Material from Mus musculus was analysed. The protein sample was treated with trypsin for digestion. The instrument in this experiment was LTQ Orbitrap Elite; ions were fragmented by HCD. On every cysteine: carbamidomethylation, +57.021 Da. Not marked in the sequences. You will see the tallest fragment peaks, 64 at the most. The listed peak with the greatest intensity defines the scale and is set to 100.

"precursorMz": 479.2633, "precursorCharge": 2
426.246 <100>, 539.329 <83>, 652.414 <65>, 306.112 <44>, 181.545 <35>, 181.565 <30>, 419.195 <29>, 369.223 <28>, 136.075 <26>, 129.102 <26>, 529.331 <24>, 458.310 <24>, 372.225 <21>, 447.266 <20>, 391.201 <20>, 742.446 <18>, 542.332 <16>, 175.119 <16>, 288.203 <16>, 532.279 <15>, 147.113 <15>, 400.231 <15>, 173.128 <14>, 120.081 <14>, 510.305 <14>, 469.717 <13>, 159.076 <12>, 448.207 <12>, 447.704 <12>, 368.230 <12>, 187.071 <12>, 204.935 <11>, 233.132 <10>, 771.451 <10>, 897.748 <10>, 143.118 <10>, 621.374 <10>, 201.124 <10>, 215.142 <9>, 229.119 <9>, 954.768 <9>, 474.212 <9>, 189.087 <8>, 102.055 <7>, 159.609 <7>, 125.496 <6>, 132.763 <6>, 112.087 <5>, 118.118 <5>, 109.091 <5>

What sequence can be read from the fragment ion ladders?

Given a precursor m/z of 479.2633 and a charge of 2+, the neutral mass equals 956.512 Da.

From the C-terminus, the y series, with water plus one proton (19.018) as its origin:
y1 175.119: +156.101 = R
y3 369.223: +194.104 = maybe P + P
y4 426.246: +57.023 = G
y5 539.329: +113.083 = L/I
y6 652.414: +113.085 = L/I
Intact peptide (MH+) less the final y ion: 305.11 = a stretch of undetermined residues

b series, reading in from the N-terminus, initial value a proton (1.007):
b2 159.076: +158.069 = possibly A + S, or G + T (order not shown)
b3 306.112: +147.036 = M(+15.99)
b4 419.195: +113.083 = L/I
b5 532.279: +113.084 = L/I

These singly charged ions give only part of the sequence: [gap 158.069]M(ox)LLG[gap 194.104]R. L = Leu or Ile.

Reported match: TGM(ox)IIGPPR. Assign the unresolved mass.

Gap 158.069 -> TG (158.069)
Gap 194.104 -> PP (194.106)
Its calculated mass is 956.511 Da, and the precursor gives 956.512.

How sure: high, 99%
Assignments: y1 (175.119), y3 (369.223), y4 (426.246), y5 (539.329), y6 (652.414), y7 2+ (400.231), b2 (159.076), b3 (306.112), b4 (419.195), b5 (532.279), y7-CH4SO 2+ (368.230), a4 (391.201), parent-CH4SO 2+ (447.266), immonium R-NH3 (112.087)